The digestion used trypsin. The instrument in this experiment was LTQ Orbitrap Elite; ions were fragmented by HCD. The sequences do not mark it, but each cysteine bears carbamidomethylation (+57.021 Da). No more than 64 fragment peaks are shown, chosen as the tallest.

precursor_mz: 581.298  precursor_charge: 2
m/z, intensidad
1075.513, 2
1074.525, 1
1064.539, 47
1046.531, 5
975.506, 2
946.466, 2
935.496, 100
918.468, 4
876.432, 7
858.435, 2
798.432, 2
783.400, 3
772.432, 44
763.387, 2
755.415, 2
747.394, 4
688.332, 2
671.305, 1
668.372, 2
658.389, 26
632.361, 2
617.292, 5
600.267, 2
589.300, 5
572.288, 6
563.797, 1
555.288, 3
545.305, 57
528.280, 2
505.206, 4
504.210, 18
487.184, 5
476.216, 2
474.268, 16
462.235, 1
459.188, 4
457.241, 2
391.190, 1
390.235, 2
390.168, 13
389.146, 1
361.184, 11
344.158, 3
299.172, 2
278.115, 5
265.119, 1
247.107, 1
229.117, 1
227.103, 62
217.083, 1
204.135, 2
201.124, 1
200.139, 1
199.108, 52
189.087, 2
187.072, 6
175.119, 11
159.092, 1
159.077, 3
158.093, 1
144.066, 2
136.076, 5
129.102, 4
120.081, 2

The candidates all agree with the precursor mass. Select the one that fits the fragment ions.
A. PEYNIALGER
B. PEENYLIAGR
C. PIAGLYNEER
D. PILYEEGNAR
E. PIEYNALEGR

A fits best.

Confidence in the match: very high
What each peak is:
ion	m/z
immonium Y	136.076
y1-NH3	158.093
internal GE-CO	159.077
y1	175.119
internal GE	187.072
a2	199.108
b2	227.103
internal YN	278.115
internal NIA	299.172
y3-NH3	344.158
y3	361.184
b3	390.168
y4-NH3	457.241
internal YNIA	462.235
y4	474.268
a4	476.216
b4-NH3	487.184
b4	504.210
y5-NH3	528.280
y5	545.305
prec-H2O 2+	572.288
a5	589.300
b5-NH3	600.267
b5	617.292
y6	658.389
b6-NH3	671.305
b6	688.332
y7	772.432
b7-H2O	783.400
b8	858.435
y8-NH3	918.468
y8	935.496
y9-H2O	1046.531
y9	1064.539